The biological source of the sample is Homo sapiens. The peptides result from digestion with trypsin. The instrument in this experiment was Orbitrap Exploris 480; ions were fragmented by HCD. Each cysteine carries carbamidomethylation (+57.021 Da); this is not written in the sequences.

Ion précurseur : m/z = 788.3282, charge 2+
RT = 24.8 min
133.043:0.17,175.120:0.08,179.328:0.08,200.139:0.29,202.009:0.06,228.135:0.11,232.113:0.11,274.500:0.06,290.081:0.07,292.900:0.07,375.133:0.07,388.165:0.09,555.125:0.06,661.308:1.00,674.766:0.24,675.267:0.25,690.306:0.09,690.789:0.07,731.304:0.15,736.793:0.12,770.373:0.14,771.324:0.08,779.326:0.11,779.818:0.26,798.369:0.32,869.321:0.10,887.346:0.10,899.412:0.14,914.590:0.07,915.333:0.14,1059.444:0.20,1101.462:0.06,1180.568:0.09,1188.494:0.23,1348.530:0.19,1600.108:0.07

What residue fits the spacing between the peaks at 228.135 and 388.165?
Observed difference: 160.030. Matching residue: cysteine (C) with carbamidomethylation. Residue mass: 160.031.

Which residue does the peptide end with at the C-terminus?
R, that is, arginine.

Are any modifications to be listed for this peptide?
No, nothing to report.

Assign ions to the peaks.
immonium C(cam) at 133.04 | y1 at 175.12 | a2 at 200.14 | b2 at 228.14 | CE internal at 290.08 | b3 at 388.17 | y5 at 661.31 | y10^2 at 674.77 | y10^2 isotope at 675.27 | y11^2 at 731.30 | parent-H2O^2 at 779.33 | parent-NH3^2 at 779.82 | y6 at 798.37 | a7 at 887.35 | y7 at 899.41 | b7 at 915.33 | y8 at 1059.44 | y9 at 1188.49 | y10 at 1348.53

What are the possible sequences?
{"NLCECTHPTQCR": "near certain"}

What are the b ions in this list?
b2, b3 and b7.

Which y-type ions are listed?
y1, y5, y6, y7, y8, y9, y10 and y11.

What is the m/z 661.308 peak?
m/z 661.308 is labelled y5, which refers to the last 5 residues (PTQCR), charge 1+.

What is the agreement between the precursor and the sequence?
Calculated m/z: 788.3267; error: +1.9 ppm.